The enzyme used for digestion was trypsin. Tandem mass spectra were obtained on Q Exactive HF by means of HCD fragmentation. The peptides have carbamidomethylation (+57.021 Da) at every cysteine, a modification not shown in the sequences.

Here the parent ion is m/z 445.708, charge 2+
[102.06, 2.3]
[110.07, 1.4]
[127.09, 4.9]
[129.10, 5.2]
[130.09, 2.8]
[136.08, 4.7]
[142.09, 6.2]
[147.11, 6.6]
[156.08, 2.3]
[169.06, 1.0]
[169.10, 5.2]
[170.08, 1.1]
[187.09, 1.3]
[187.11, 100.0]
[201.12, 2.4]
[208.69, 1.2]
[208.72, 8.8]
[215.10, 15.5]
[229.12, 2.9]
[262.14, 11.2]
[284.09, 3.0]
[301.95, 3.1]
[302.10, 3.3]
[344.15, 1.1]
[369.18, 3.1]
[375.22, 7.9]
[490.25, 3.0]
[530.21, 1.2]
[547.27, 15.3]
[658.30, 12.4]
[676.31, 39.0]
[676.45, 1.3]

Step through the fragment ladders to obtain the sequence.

With a charge of 2+, the precursor at m/z 445.708 amounts to 889.401 Da as a neutral molecule.

Beginning at water plus a proton (19.018), read the y ions from the C-terminus:
y1 147.11: +128.09 = K
y2 262.14: +115.03 = D
y3 375.22: +113.08 = L/I
y4 490.25: +115.03 = D
y5 547.27: +57.02 = G
y6 676.31: +129.04 = E
Step from the final y ion to the whole peptide (MH+): 214.10 = possibly D + V

b series | from N-terminus | start H+ (1.007):
b2 215.10: +214.09 = possibly D + V
b3 344.15: +129.05 = E

What the steps support is {214.09}EGDLDK; they leave the rest open. Leu and Ile weigh the same, so both are written L.

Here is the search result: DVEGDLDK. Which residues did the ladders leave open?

Gap 214.09 -> DV (214.095)
Its calculated mass is 889.403 Da, and the precursor gives 889.401.

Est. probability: 99%
Fragment annotation:
ion	m/z
a2	187.11
y6	676.31
b2	215.10
y5	547.27
y6-H2O	658.30
y2	262.14
y3	375.22
y1	147.11
y1-H2O	129.10
internal EGD	302.10
y4	490.25
internal EGD-H2O	284.09
internal VE	229.12
y1-NH3	130.09
internal VE-CO	201.12
imm. E	102.06
b3	344.15